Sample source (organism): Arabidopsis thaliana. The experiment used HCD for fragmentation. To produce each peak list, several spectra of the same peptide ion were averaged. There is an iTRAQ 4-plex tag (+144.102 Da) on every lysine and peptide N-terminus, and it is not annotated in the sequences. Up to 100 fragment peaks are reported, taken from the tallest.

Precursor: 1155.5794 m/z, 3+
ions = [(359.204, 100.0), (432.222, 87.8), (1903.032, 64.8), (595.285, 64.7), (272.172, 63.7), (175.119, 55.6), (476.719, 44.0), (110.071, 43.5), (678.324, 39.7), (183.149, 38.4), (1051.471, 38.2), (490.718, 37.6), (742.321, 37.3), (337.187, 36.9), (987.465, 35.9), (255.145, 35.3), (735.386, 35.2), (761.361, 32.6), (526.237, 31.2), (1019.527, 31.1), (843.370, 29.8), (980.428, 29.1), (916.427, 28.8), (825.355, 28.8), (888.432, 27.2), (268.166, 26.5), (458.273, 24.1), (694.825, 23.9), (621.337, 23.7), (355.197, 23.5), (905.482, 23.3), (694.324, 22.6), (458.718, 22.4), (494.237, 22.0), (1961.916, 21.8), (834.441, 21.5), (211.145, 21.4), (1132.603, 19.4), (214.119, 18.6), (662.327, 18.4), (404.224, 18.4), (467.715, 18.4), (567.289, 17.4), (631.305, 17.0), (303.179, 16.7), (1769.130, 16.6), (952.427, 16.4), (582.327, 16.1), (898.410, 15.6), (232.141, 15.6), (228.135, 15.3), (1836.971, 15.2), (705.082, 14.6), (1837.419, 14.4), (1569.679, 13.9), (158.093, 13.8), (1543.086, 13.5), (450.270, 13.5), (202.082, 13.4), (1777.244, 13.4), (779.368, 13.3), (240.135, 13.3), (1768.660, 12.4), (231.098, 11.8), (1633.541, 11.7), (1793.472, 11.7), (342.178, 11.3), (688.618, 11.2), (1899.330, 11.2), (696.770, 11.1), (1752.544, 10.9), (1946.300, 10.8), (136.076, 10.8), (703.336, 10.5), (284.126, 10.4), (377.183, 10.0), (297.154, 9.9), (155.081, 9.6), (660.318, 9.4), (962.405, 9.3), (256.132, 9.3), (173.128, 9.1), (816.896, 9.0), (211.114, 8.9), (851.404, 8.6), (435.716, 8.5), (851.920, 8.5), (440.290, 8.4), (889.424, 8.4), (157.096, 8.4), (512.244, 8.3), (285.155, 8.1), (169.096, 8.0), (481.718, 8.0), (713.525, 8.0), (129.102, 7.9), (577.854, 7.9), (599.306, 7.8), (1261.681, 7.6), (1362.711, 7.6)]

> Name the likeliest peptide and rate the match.
1. SAEYM[+15.9949]THAPLGSLNSVGGVATEINAVNYVSPR, probability 99%

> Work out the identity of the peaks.
imm(H)	110.071
internal VG-CO	129.102
imm(Y)	136.076
internal VG	157.096
y1-NH3	158.093
internal AP	169.096
y1	175.119
internal PL-CO	183.149
internal NS	202.082
internal PL	211.145
internal VN	214.119
internal LN	228.135
internal TE	231.098
b1	232.141
y2-NH3	255.145
internal PLG	268.166
y2	272.172
internal NAV	285.155
b2	303.179
y3-NH3	342.178
internal PLGS	355.197
y3	359.204
internal VNY	377.183
a3	404.224
b3	432.222
y4	458.273
b7(2+)	490.718
b8(2+)	526.237
a4	567.289
internal PLGSLN	582.327
b4	595.285
y5	621.337
b10(2+)	631.305
b5-CH4SO	678.324
b12-H2O(2+)	694.324
b12-H2O(2+)+i	694.825
b12(2+)	703.336
y6	735.386
b5	742.321
b6-CH4SO	779.368
b14(2+)	816.896
b6-H2O	825.355
y7	834.441
b6	843.370
b15-H2O(2+)	851.404
b15-H2O(2+)+i	851.920
y8	905.482
b7-CH4SO	916.427
a7	952.427
b7	980.428
b8-CH4SO	987.465
y9	1019.527
b8	1051.471
y10	1132.603
y12	1362.711

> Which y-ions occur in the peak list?
y1, y2, y3, y4, y5, y6, y7, y8, y9, y10 and y12.

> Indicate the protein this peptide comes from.
Photosystem II CP43 reaction center protein (psbC, P56778), residues 392 to 423.

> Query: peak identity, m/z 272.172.
At m/z 272.172 the ion is y2, which denotes the last 2 residues (PR), charge 1+.